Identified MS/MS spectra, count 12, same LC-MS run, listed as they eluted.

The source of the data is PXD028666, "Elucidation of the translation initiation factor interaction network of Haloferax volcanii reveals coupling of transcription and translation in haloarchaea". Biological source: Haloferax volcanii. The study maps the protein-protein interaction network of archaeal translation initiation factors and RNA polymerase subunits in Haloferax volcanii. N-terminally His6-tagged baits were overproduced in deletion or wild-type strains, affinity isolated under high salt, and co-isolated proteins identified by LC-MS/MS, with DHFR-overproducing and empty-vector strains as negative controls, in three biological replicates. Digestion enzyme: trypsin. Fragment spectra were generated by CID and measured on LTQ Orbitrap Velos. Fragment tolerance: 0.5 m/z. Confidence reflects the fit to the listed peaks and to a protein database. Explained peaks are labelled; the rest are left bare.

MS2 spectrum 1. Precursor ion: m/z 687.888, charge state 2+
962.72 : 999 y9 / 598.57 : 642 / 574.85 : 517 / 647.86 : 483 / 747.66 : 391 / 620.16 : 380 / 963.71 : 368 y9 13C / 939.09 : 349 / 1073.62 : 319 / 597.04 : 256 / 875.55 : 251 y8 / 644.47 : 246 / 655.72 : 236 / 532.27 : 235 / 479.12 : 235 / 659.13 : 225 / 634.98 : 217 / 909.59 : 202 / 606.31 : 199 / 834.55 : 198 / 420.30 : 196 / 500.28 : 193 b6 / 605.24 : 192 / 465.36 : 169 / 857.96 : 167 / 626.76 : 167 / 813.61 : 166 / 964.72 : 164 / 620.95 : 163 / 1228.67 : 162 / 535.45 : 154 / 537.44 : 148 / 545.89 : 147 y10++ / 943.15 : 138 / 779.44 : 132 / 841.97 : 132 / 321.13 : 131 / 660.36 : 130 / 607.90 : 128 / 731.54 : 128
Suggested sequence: GGIGKSTTSINLAR
Chance of being right: 0.90
Alternative assignments: none in contention
Matched intensity: 19%
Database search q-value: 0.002
Protein: AAA family ATPase (FQA18_01030, A0A558GFD4)
Protein's organism: Haloferax volcanii

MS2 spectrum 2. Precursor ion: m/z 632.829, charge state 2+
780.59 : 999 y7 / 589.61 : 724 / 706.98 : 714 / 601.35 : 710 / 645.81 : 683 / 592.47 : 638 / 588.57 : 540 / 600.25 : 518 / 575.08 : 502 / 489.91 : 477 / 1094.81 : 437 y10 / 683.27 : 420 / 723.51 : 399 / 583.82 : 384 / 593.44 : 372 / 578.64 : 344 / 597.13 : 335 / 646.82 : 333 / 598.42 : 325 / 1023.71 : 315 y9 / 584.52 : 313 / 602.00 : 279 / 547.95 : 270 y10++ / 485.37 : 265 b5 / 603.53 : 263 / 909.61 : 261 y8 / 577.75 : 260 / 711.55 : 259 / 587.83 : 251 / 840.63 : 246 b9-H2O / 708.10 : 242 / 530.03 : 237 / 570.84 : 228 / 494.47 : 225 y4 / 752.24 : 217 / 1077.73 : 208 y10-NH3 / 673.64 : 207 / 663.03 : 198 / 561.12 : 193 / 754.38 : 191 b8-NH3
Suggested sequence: AVANETNASFIK
Chance of being right: 0.99
Alternative assignments: none in contention
Matched intensity: 23%
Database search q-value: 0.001

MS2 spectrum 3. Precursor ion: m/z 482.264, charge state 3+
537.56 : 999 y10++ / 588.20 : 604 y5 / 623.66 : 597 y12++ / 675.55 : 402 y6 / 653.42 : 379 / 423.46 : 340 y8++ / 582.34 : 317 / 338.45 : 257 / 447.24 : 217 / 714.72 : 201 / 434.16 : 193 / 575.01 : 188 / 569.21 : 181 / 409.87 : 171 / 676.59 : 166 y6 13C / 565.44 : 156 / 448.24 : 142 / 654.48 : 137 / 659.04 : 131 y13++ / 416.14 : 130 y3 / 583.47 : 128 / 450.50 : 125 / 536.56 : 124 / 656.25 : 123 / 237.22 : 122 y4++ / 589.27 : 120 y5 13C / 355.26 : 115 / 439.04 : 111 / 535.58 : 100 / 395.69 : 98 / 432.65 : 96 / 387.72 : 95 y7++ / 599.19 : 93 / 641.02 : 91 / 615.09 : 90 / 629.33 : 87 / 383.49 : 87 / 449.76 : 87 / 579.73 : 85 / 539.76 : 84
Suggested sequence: QAATLDAVSDGRLK
Chance of being right: 0.99
Alternative assignments: none in contention
Matched intensity: 47%
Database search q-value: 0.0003

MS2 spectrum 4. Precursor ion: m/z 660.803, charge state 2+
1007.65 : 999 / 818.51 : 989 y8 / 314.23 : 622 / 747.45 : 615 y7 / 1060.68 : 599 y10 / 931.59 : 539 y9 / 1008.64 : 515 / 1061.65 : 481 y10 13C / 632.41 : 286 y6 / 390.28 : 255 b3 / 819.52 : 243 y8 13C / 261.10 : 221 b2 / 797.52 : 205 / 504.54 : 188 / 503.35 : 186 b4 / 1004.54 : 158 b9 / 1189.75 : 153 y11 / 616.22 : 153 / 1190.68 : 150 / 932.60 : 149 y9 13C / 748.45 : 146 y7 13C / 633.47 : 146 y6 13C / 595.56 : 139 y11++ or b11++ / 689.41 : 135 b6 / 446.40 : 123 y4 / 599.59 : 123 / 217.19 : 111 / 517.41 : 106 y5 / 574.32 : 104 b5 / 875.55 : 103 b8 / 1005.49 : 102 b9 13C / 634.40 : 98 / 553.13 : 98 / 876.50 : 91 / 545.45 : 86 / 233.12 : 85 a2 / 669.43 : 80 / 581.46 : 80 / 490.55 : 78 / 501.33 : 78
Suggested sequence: MEELADDAEGKI
Chance of being right: 0.99
Alternative assignments: none in contention
Matched intensity: 62%
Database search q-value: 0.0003
Protein: Metal-binding protein (FQA18_15175, A0A558G7V1)
Protein's organism: Haloferax volcanii

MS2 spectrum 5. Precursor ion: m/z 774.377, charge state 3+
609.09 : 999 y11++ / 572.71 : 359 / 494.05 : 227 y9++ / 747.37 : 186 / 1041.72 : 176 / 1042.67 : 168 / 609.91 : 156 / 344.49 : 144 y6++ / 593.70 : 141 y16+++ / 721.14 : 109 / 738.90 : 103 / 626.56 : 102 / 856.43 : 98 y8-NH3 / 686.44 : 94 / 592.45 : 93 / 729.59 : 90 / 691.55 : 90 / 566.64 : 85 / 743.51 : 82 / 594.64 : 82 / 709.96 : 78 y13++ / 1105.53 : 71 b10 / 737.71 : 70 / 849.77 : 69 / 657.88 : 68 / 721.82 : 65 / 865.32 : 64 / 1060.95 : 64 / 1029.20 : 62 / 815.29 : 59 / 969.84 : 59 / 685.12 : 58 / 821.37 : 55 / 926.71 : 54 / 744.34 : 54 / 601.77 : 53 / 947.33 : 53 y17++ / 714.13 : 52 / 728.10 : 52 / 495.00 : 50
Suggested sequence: ALNEDGRM(+15.99)SDTELGERVGLSR
Chance of being right: 0.90
Alternative assignments: none in contention
Matched intensity: 38%
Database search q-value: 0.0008
Protein: Lrp/AsnC family transcriptional regulator (JK351_17830, A0A8T5C575)
Protein's organism: Haloferax volcanii

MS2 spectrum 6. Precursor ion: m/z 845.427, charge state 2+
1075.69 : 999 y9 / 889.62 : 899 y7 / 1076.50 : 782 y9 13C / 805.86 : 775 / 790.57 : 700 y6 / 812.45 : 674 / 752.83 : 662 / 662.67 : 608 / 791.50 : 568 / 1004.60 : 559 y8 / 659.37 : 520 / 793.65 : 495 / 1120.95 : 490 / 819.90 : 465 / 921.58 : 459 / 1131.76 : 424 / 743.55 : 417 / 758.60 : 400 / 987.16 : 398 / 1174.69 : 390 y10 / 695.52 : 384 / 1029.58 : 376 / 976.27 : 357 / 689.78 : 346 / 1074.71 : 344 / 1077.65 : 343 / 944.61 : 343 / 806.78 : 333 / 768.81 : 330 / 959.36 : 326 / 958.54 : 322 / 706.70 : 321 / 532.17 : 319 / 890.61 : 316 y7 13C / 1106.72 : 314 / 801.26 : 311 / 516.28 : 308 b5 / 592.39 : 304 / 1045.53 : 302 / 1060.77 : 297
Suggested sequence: ADEAEVADVKTVWTR
Chance of being right: 0.99
Alternative assignments: none in contention
Matched intensity: 27%
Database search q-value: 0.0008
Protein: Zinc finger protein (JK351_07170, A0A8T5C085)
Protein's organism: Haloferax volcanii

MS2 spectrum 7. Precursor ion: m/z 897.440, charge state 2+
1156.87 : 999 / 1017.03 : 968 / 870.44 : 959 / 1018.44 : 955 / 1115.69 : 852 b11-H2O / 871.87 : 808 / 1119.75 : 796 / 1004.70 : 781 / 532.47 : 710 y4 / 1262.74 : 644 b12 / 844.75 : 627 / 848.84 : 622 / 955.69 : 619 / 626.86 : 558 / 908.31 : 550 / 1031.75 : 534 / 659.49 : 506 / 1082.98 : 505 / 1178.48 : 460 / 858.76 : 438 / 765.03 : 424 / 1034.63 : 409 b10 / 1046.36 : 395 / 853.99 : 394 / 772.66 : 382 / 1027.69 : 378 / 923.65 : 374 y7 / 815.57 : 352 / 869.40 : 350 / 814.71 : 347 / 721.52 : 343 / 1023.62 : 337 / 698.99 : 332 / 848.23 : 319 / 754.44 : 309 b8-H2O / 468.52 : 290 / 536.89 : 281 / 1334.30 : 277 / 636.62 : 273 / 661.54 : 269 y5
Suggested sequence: TGAEQVADVYVEPLM(+15.99)R
Chance of being right: 0.90
Alternative assignments: none in contention
Matched intensity: 17%
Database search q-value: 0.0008

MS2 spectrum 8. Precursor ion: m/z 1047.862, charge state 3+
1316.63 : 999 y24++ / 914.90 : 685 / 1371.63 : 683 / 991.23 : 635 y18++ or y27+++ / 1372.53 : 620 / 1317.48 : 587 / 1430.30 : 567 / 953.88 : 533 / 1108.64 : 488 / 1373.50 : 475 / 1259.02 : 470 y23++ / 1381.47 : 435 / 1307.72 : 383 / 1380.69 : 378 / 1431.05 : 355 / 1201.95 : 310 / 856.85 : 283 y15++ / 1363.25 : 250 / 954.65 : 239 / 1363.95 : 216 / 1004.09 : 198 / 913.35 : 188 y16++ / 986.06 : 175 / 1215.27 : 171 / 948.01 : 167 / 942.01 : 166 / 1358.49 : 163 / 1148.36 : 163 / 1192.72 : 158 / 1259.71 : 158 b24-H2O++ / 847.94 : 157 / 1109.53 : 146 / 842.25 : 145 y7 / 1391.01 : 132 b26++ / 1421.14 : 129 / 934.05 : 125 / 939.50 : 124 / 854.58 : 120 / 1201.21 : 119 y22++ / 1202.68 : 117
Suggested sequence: GIIVQDDGEYAGVIGEKQLINSHVEDNTK
Chance of being right: 0.90
Alternative assignments: none in contention
Matched intensity: 25%
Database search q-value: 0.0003

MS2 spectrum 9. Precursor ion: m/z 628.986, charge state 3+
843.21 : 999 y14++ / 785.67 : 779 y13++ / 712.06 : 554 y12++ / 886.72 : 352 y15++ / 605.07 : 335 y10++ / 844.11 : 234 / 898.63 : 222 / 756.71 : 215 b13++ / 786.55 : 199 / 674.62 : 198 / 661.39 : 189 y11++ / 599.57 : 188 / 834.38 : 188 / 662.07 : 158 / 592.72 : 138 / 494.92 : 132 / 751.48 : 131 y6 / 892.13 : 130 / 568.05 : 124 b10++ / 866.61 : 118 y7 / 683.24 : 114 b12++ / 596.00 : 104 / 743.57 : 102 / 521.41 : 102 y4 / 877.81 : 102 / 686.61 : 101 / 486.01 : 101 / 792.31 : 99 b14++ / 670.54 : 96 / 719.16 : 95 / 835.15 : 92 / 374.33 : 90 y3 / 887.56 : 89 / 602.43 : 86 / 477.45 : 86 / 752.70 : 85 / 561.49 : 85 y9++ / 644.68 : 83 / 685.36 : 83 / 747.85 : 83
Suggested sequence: LSDFTLSRVDETFAQR
Chance of being right: 0.99
Alternative assignments: none in contention
Matched intensity: 57%
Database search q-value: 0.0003

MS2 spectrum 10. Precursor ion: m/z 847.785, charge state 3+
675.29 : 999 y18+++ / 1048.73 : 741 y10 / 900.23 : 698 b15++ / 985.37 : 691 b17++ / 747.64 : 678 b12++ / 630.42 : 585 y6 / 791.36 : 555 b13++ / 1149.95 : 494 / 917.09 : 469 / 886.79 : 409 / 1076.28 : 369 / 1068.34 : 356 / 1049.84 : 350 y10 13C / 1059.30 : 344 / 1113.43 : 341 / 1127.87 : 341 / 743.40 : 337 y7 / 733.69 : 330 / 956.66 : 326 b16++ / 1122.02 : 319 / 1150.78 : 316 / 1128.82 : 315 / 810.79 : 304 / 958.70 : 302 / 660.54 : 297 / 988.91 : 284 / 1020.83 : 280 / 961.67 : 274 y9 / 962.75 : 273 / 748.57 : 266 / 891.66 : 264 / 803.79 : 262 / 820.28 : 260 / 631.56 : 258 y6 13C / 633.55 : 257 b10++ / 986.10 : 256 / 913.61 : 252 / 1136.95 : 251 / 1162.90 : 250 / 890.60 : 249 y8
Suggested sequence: LLYEGREFTRVESAFIGVTTPR
Chance of being right: 0.90
Alternative assignments: none in contention
Matched intensity: 46%
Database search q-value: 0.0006

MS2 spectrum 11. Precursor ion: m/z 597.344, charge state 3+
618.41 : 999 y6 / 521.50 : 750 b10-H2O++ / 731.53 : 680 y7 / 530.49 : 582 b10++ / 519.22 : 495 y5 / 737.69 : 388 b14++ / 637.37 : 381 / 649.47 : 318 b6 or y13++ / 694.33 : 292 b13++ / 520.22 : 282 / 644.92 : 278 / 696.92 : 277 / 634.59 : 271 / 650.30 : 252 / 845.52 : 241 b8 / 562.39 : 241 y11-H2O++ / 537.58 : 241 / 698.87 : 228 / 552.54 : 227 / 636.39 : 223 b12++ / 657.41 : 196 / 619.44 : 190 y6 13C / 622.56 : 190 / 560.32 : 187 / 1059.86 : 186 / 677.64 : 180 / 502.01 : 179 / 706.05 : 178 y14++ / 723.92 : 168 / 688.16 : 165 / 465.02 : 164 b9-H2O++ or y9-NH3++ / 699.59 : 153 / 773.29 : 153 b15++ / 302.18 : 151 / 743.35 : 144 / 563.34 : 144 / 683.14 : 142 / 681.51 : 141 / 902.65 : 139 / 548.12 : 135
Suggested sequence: LHELGVPVTLIVDSAAR
Chance of being right: 0.99
Alternative assignments: none in contention
Matched intensity: 54%
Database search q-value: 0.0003
Protein: Ribose 1,5-bisphosphate isomerase (HVO_0966, D4GV73)
Protein's organism: Haloferax volcanii

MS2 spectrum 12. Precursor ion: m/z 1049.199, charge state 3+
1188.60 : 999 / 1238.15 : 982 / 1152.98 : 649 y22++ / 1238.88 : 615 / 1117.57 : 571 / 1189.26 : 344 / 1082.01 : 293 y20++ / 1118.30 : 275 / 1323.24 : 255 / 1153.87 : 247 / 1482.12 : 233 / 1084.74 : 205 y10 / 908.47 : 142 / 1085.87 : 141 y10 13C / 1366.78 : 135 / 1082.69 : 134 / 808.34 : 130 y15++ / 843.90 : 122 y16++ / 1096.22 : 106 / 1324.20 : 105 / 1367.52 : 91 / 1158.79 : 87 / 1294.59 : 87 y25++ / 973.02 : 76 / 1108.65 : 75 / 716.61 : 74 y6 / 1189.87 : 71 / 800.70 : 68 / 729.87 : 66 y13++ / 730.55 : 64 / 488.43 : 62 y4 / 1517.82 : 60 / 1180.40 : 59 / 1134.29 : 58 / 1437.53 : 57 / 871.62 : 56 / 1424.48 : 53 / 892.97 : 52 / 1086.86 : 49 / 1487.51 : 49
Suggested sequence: IADDSGIVAAAAFEEAGVRAFPGVDLDDVVR
Chance of being right: 0.90
Alternative assignments: none in contention
Matched intensity: 23%
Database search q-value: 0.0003